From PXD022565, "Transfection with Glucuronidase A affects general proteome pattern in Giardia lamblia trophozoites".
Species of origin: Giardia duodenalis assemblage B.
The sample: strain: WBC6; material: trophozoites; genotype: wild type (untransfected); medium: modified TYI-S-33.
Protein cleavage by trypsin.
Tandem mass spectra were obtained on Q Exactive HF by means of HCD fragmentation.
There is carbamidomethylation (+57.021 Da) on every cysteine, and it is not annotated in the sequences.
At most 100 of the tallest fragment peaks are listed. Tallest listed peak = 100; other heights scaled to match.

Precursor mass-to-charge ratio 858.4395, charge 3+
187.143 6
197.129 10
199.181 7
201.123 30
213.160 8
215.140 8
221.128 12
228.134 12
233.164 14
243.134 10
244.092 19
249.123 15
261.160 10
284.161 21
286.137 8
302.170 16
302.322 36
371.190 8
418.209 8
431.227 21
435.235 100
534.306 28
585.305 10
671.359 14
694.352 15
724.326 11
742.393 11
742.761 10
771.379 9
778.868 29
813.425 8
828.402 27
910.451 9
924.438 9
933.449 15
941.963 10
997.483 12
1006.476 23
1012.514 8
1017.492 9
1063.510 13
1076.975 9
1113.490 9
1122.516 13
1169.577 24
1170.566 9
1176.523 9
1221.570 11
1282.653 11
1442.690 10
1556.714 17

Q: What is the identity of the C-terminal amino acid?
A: Arginine, symbol R.

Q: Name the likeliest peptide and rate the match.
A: SLTFLEQVVNCLNQNAAHVPYR - high, 99%

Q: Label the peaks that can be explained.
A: y3 = 435.235, y4 = 534.306, y5 = 671.359, y6 = 742.393, y7 = 813.425, y10 = 1169.577, y11 = 1282.653, y12 = 1442.690, y13 = 1556.714, y13++ = 778.868, y14++ = 828.402, y16++ = 941.963, y17++ = 1006.476, b2 = 201.123, b3 = 302.170, y3-NH3 = 418.209, y8-NH3 = 910.451, y16-NH3++ = 933.449, y17-H2O++ = 997.483, b3-H2O = 284.161, b4-H2O = 431.227, int. LT-CO = 187.143, int. VP = 197.129, int. LT = 215.140, int. TF-CO = 221.128, int. QV = 228.134, int. FL-CO = 233.164, int. LE = 243.134, int. TF = 249.123, int. FL = 261.160, int. LEQ = 371.190